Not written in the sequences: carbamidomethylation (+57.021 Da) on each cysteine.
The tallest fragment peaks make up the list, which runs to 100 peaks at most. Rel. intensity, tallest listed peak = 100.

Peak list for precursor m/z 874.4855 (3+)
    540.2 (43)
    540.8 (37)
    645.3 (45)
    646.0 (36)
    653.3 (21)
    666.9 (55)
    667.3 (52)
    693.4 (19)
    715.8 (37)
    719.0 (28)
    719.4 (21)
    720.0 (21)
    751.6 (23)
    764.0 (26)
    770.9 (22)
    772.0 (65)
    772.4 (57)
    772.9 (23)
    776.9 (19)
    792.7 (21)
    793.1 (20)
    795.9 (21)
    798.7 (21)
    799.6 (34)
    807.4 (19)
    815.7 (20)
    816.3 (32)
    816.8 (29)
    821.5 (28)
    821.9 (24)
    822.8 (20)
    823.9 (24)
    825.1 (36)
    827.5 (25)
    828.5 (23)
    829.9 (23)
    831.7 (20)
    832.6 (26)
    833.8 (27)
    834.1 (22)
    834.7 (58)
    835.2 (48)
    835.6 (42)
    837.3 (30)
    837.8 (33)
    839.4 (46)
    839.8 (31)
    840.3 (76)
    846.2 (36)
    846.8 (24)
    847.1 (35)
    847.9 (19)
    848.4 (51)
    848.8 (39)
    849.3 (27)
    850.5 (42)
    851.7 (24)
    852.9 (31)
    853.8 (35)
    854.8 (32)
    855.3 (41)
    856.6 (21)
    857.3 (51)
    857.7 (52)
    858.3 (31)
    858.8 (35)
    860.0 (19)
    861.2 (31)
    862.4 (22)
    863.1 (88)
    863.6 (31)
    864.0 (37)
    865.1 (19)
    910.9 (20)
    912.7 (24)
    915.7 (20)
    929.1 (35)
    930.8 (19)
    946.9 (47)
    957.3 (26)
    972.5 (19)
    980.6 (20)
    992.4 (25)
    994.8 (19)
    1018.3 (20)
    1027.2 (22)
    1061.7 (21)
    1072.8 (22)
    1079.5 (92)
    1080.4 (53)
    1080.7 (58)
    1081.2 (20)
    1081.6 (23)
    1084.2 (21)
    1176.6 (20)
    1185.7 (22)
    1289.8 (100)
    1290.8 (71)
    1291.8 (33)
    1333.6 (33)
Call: SAIDKSKIENVFPLPLSNFFQVK
Assignment confidence: highly likely
Alternatives: nothing close
Modified residues: none | Monoisotopic mass: 2620.4265 Da | Explained intensity: 19% | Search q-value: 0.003 | Precursor neutral mass: 2620.435 Da | Residues the ladder does not order: S1-K7, I8-E9, N10-V11, P15-K23
Interpreted peaks: 1289.8 -> y11+, 1079.5 -> y9+, 1290.8 -> y11+ isotope, 772.0 -> b14++, 666.9 -> b12++, 1080.4 -> y9+ isotope, 946.9 -> y16++, 645.3 -> y11++, 715.8 -> b13++, 719.0 -> y12++, 1185.7 -> b11+, 972.5 -> b9+

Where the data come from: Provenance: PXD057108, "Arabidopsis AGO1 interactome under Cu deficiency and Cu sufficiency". The origin of the sample is Arabidopsis thaliana. Recorded for this sample: strain: Col-0; material: seedlings; time: 12 days growth; extract: Strep-Tactin affinity purification of TST-AGO1 complexes. Protease for the digest: trypsin. Mass spectrometer: Orbitrap Fusion. Fragmentation method: CID. MS2 resolution: low (0.5 m/z tolerance).